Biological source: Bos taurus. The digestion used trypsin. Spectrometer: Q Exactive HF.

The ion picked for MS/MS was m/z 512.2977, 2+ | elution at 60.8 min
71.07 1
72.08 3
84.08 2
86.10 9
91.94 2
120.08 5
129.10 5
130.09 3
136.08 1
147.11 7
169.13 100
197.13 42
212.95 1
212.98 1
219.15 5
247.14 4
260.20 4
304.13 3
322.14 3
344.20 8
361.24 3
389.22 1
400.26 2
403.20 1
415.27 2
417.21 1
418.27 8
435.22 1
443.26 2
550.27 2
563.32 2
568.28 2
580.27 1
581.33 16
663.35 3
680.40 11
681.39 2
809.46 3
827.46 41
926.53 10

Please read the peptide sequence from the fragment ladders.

A precursor at m/z 512.2977 with charge 2+ means a neutral mass of 1022.581 Da.

Here is the y series, read from the C-terminus and starting from water plus a proton (19.018):
y1 147.11: +128.09 = K
y2 260.20: +113.09 = L/I
y3 361.24: +101.04 = T
y4 418.27: +57.03 = G
y5 581.33: +163.06 = Y
y6 680.40: +99.07 = V
y7 827.46: +147.06 = F
y8 926.53: +99.07 = V
From the last y ion to the intact peptide (MH+): 97.06 = P

b ions read from the N-terminal end; the starting point is a proton (1.007):
b2 197.13: +196.12 = perhaps P + V (order unknown)
b3 344.20: +147.07 = F
b4 443.26: +99.06 = V
b6 663.35: +220.09 = perhaps G + Y (order unknown)
Spacing between the final b ion and MH+ minus water: 342.23 = a gap that this step does not resolve

The matching peptide is PVFVYGTLK; 1022.580 Da is its calculated mass. Caveat: nothing in these steps tells L from I.

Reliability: confident
Fragment annotation: 72.08 -> imm(V); 84.08 -> imm(K-NH3); 86.10 -> imm(L/I); 120.08 -> imm(F); 129.10 -> y1-H2O; 130.09 -> y1-NH3; 136.08 -> imm(Y); 147.11 -> y1; 169.13 -> a2; 197.13 -> b2; 219.15 -> VF-CO internal; 247.14 -> VF internal; 260.20 -> y2; 304.13 -> YGT-H2O internal; 322.14 -> YGT internal; 344.20 -> b3; 361.24 -> y3; 400.26 -> y4-H2O; 415.27 -> a4; 418.27 -> y4; 435.22 -> YGTL internal; 443.26 -> b4; 563.32 -> y5-H2O; 581.33 -> y5; 663.35 -> b6; 680.40 -> y6; 809.46 -> y7-H2O; 827.46 -> y7; 926.53 -> y8